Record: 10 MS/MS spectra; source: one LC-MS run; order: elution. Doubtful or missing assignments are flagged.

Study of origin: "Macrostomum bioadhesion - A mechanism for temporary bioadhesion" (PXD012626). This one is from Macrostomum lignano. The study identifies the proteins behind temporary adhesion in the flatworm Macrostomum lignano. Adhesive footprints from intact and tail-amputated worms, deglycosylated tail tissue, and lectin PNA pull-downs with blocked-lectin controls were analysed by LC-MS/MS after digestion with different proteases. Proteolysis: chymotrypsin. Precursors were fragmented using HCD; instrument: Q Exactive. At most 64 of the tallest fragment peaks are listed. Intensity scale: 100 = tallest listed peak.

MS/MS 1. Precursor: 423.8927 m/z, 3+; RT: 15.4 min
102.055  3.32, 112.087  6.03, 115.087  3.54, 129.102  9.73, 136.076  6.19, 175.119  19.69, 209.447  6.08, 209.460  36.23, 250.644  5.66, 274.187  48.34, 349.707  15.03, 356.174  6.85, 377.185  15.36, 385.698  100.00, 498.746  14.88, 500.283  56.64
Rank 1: RNVREDPEVR
Confidence in the match: strong, 90%
Competing matches: none
Ion assignments:
imm. E: 102.055
imm. R-NH3: 112.087
y1: 175.119
y4^2: 250.644
y2: 274.187
b6-NH3^2: 377.185
b6^2: 385.698
b8^2: 498.746
y4: 500.283

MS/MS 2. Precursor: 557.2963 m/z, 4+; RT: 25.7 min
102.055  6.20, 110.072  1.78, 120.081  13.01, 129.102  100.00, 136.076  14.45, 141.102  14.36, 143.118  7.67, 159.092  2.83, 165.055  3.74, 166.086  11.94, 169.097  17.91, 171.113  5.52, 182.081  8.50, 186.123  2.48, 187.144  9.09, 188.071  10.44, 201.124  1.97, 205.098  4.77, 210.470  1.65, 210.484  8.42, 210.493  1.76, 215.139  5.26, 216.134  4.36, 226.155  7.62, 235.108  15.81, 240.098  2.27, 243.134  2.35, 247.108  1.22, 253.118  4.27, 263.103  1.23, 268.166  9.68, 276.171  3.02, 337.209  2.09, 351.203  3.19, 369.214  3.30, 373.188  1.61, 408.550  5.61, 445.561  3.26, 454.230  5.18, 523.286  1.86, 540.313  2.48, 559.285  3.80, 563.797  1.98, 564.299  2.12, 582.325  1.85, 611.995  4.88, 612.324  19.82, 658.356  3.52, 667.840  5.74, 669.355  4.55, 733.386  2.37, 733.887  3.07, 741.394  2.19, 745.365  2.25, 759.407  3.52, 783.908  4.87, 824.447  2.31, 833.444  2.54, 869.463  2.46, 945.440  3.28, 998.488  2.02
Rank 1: DFKPAVTIEPKGNSASKKSGY at M+2
Confidence in the match: very strong, 99%
Competing matches: none
Ion assignments:
imm. E: 102.055
imm. F: 120.081
imm. Y: 136.076
y1: 182.081
a2: 235.108
b2: 263.103
int. PAV: 268.166
int. PAVT: 369.214
b3-H2O: 373.188
y12^3: 408.550
y4: 454.230
b5: 559.285
y11^2: 563.797
y11^2 iso1: 564.299
y5: 582.325
y18^3: 611.995
y12^2: 612.324
b6: 658.356
y13-H2O^2: 667.840
y6: 669.355
y14^2: 733.386
b14-H2O^2: 733.887
b7-H2O: 741.394
b7: 759.407
y15^2: 783.908
y16-H2O^2: 824.447
y16^2: 833.444
y10: 998.488

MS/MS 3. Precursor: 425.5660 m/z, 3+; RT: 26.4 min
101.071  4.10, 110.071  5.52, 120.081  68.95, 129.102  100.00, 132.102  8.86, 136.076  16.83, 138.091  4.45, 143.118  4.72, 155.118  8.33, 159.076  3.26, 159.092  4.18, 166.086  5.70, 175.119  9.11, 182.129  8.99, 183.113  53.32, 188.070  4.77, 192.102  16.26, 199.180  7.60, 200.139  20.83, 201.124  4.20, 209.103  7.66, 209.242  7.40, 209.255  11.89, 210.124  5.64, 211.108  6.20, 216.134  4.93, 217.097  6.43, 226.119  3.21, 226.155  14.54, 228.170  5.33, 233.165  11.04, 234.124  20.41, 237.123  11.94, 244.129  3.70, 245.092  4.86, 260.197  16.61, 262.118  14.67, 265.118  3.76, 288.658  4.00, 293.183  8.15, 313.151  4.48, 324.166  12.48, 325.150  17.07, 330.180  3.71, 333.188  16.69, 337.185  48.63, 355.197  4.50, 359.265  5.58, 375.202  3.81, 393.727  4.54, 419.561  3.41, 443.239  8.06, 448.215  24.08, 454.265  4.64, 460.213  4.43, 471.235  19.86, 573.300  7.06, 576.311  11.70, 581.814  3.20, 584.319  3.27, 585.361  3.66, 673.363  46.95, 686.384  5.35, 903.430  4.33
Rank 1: QVNFIPKDASR
Confidence in the match: very strong, 99%
Competing matches: none
Ion assignments:
a1: 101.071
imm. F: 120.081
int. AS: 159.076
y1: 175.119
a2: 200.139
b2-H2O: 210.124
b2-NH3: 211.108
int. KD-CO: 216.134
int. PK: 226.155
int. NF-CO: 234.124
int. KD: 244.129
int. NF: 262.118
y5^2: 288.658
b3-H2O: 324.166
b3-NH3: 325.150
y3: 333.188
y6^2: 337.185
int. NFI: 375.202
y7^2: 393.727
prec-H2O^3: 419.561
y4: 448.215
int. IPKD: 454.265
b4-H2O: 471.235
y5: 576.311
b5-H2O: 584.319
y6: 673.363

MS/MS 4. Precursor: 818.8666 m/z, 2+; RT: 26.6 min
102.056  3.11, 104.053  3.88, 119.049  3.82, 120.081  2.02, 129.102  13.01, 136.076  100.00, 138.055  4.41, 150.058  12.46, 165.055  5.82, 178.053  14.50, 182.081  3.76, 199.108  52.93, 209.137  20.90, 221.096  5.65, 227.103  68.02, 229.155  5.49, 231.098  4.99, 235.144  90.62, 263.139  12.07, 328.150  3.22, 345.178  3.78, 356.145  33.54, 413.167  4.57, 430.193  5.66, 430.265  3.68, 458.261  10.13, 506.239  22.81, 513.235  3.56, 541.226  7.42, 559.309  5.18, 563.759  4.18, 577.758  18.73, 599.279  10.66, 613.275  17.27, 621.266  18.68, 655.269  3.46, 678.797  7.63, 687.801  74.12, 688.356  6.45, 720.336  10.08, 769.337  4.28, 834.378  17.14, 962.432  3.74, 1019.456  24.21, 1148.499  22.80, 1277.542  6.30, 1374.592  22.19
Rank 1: VYPEEGQNVDREAM
Confidence in the match: very strong, 99%
Competing matches: none
Ion assignments:
imm. E: 102.056
imm. M: 104.053
imm. Y: 136.076
y1: 150.058
int. PE-CO: 199.108
y2: 221.096
int. PE: 227.103
a2: 235.144
b2: 263.139
int. PEE: 356.145
int. PEEG: 413.167
y4: 506.239
int. PEEGQ: 541.226
y5: 621.266
int. PEEGQN: 655.269
y12-H2O^2: 678.797
y12^2: 687.801
y6: 720.336
y13^2: 769.337
y7: 834.378
y8: 962.432
y9: 1019.456
y10: 1148.499
y11: 1277.542
y12: 1374.592

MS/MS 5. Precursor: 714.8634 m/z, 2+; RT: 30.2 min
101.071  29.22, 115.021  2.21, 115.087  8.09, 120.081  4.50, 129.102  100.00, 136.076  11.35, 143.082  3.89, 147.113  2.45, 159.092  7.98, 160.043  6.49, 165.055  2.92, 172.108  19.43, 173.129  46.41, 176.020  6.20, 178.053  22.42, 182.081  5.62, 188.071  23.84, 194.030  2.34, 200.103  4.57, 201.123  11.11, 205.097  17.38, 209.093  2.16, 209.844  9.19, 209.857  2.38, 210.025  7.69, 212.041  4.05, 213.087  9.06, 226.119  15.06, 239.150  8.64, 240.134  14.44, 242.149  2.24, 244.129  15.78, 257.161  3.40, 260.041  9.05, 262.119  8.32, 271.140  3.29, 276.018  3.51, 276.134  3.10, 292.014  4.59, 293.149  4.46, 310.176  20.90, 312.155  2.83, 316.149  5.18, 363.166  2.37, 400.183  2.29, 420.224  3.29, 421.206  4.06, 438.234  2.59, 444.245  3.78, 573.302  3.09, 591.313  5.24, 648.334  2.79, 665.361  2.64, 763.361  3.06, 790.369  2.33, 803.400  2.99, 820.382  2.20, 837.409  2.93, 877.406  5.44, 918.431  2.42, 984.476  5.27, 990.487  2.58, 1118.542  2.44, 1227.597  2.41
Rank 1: SLDKFGDNLQKY at M+1
Confidence in the match: very strong, 99%
Competing matches: none
Ion assignments:
imm. Q: 101.071
imm. F: 120.081
imm. Y: 136.076
a2: 173.129
y1: 182.081
b2: 201.123
y2-NH3: 293.149
y2: 310.176
b3: 316.149
int. GDNL: 400.183
y3-H2O: 420.224
y3-NH3: 421.206
y3: 438.234
b4: 444.245
b5-H2O: 573.302
b5: 591.313
b6: 648.334
y5: 665.361
b7: 763.361
y7-NH3: 820.382
y7: 837.409
b8: 877.406
y8: 984.476
b9: 990.487
b10: 1118.542
y10: 1227.597

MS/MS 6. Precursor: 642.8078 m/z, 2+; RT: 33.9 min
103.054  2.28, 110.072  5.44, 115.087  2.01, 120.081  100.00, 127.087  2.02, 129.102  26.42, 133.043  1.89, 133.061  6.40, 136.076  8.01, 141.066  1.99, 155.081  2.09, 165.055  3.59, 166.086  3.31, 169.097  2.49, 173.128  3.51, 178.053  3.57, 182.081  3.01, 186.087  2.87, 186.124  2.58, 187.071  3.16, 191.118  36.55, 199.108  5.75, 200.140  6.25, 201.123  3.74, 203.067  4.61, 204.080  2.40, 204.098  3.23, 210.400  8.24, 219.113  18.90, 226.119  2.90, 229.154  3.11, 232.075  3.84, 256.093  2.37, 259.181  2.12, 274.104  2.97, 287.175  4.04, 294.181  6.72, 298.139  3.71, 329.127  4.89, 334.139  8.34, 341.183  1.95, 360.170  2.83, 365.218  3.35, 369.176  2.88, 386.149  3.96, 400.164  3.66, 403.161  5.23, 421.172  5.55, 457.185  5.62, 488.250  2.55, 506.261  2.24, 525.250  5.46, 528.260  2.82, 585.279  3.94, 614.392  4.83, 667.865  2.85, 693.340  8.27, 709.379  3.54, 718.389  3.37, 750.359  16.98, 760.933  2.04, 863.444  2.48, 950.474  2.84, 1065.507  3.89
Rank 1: FADSLGPAC(cam)AKF at M+1
Confidence in the match: very strong, 99%
Competing matches: none
Ion assignments:
imm. F: 120.081
int. GP-CO: 127.087
imm. C(cam): 133.043
int. GP: 155.081
y1: 166.086
int. PA: 169.097
int. SL-CO: 173.128
int. AD: 187.071
a2: 191.118
int. AK: 200.140
int. SL: 201.123
int. DS: 203.067
int. AC(cam)-CO: 204.080
b2: 219.113
int. GPA: 226.119
int. AC(cam): 232.075
int. ADS-H2O: 256.093
int. ADS: 274.104
y2: 294.181
int. PAC(cam): 329.127
b3: 334.139
int. C(cam)AK: 360.170
y3: 365.218
int. GPAC(cam): 386.149
int. PAC(cam)A: 400.164
b4-H2O: 403.161
b4: 421.172
y4: 525.250
int. PAC(cam)AK: 528.260
y6: 693.340
y7: 750.359
y8: 863.444
y9: 950.474
y10: 1065.507

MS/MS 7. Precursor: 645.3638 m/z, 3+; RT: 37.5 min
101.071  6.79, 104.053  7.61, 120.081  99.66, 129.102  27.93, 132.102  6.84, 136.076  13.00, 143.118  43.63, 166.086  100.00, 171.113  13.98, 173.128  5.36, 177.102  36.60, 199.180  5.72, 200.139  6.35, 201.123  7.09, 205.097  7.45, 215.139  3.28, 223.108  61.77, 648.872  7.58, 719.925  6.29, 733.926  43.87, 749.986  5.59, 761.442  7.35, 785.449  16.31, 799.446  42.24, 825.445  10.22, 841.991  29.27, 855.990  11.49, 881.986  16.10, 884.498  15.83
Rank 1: AVISKRLQDRGLEMIGF at M+1
Confidence in the match: strong, 90%
Competing matches: none
Ion assignments:
imm. Q: 101.071
imm. M: 104.053
imm. F: 120.081
a2: 143.118
y1: 166.086
b2: 171.113
int. IS-CO: 173.128
int. IS: 201.123
y2-H2O: 205.097
y2: 223.108
b13^2: 733.926
b14^2: 799.446
y14^2: 825.445
b15^2: 855.990
y15^2: 881.986
b16^2: 884.498

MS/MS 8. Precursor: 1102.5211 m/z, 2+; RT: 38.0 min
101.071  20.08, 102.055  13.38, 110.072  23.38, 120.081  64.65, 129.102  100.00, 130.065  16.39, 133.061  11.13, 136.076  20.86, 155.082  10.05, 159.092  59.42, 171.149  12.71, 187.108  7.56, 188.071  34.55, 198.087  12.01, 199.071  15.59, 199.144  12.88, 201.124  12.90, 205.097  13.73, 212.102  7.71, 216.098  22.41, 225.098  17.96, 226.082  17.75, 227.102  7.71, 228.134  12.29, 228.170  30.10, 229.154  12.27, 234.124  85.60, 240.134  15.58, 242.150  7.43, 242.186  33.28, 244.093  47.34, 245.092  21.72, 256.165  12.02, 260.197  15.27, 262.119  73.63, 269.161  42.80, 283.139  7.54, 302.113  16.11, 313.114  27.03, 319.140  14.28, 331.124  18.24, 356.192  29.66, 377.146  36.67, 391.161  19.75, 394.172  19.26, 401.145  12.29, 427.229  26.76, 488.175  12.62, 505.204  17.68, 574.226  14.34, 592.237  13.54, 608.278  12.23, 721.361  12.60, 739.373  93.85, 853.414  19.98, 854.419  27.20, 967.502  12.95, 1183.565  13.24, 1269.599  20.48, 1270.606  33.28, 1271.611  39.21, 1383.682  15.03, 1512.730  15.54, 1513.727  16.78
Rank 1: DFDQSVELSSELNPSQASHL at M+1
Confidence in the match: moderate, 70%
Competing matches: DFDQSVELSSELN(deam)PSQASHL (very weak, 20%)
Deamidation and a 13C precursor both add about 1 Da.
Ion assignments (top candidate):
imm. Q: 101.071
imm. E: 102.055
imm. H: 110.072
imm. F: 120.081
b2-H2O: 245.092
y2: 269.161
int. DQS-H2O: 313.114
int. DQS: 331.124
y3: 356.192
int. FDQ: 391.161
y4: 427.229
b4-H2O: 488.175
int. PSQASH: 608.278
y7-H2O: 721.361
y7: 739.373
y8: 853.414
y8 iso1: 854.419
y12: 1269.599
y12 iso1: 1270.606
y12 iso2: 1271.611

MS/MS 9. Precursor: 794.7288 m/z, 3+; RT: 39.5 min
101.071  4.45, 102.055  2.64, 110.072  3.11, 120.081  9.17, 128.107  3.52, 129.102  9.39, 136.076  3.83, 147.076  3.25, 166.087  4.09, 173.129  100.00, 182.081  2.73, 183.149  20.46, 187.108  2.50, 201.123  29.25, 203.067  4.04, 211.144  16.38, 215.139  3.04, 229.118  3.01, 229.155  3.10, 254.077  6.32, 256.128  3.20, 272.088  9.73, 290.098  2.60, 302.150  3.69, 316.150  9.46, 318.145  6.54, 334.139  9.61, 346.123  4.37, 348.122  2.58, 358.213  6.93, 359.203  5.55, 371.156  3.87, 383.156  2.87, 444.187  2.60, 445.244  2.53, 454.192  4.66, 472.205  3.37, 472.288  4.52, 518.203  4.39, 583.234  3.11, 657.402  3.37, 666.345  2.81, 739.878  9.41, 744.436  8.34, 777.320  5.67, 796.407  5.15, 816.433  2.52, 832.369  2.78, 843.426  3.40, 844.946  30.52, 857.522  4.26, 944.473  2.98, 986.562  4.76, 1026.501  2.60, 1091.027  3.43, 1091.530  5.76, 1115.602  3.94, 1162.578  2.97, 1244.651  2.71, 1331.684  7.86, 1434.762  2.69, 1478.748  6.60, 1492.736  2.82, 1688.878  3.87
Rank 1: TVETDMIVSDKAFTPRWTHF at M+1
Confidence in the match: strong, 90%
Competing matches: none
Ion assignments:
imm. E: 102.055
imm. H: 110.072
imm. F: 120.081
y1: 166.087
a2: 173.129
b2: 201.123
int. ETD: 346.123
int. TDM: 348.122
y13^2: 796.407
y6: 843.426
y7: 944.473
y17^2: 1026.501
y18^2: 1091.027
y18^2 iso1: 1091.530
y9: 1162.578
y12: 1492.736

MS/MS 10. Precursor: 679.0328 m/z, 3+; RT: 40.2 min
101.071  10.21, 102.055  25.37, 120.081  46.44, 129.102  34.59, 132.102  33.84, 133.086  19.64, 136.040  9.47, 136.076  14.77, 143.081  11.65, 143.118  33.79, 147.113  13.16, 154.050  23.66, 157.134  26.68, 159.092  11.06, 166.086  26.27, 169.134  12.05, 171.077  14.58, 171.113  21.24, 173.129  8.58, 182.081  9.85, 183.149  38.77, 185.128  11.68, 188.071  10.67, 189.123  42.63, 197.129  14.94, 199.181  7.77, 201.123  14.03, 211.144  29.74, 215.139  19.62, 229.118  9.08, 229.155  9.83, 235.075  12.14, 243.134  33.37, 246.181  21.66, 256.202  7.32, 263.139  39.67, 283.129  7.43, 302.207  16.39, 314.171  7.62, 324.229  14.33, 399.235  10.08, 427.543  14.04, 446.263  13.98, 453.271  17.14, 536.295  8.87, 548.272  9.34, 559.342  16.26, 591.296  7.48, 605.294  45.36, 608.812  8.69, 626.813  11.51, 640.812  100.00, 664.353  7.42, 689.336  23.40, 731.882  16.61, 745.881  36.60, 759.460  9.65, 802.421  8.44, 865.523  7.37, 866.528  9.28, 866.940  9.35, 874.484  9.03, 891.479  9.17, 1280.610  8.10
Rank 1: RIEHQNLGM(ox)NAPLLEIGL at M+1
Confidence in the match: very strong, 99%
Competing matches: none
Ion assignments:
imm. Q: 101.071
imm. E: 102.055
y1: 132.102
y2-H2O: 171.113
y2: 189.123
y3: 302.207
int. PLL: 324.229
b3: 399.235
int. PLLE: 453.271
b4: 536.295
b9^2: 548.272
b10^2: 605.294
b11^2: 640.812
b5: 664.353
b12^2: 689.336
b13^2: 745.881
b14^2: 802.421
b15^2: 866.940
b7: 891.479
b11: 1280.610